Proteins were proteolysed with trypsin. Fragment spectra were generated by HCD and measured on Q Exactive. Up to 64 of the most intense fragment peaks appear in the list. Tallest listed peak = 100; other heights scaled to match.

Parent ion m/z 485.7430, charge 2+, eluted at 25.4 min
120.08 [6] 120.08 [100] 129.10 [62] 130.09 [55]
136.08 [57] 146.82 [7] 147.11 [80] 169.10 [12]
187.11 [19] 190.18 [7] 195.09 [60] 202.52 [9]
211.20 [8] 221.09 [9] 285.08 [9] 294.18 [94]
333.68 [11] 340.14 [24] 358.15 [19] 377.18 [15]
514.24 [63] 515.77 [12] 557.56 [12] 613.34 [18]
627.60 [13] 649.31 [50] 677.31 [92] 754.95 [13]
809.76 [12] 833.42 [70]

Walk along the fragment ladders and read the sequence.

Precursor at m/z 485.7430 and 2+, hence neutral mass 969.471 Da.

In the y series, reading runs from the C-terminus and begins at water plus a proton (19.018):
y1 147.11: +128.09 = K
y2 294.18: +147.07 = F
y(n) 613.34: +319.16 = a mass that would fit R + Y
y(n) 833.42: +220.08 = a mass that would fit G + Y
Delta (MH+ - last y): 137.06 = H

b-ion series, N-terminus onward, starting at 1.007 (a proton):
b2 195.09: +194.08 = a mass that would fit G + H
b3 358.15: +163.06 = Y
b(n) 514.24: +156.09 = a mass that would fit R, or G + V
b(n) 677.31: +163.07 = Y
Remaining mass between the last b ion and MH+ - H2O: 275.16 = a mass that would fit F + K

From b 195.09, y 833.42 and the neutral mass: 57.02 = G

Result: HGY<156.09>YFK, incomplete where a mass is shown.

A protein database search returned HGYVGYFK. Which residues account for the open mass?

The gap of 156.09 is VG, calculated 156.090.
Total: 969.471 Da calculated, 969.471 Da from the precursor.

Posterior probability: 99%
Explained peaks: 120.08 is immonium F, 129.10 is y1-H2O, 130.09 is y1-NH3, 136.08 is immonium Y, 147.11 is y1, 195.09 is b2, 221.09 is int GY, 294.18 is y2, 340.14 is b3-H2O, 358.15 is b3, 377.18 is int GYVG, 514.24 is b5, 613.34 is y5, 649.31 is a6, 677.31 is b6, 833.42 is y7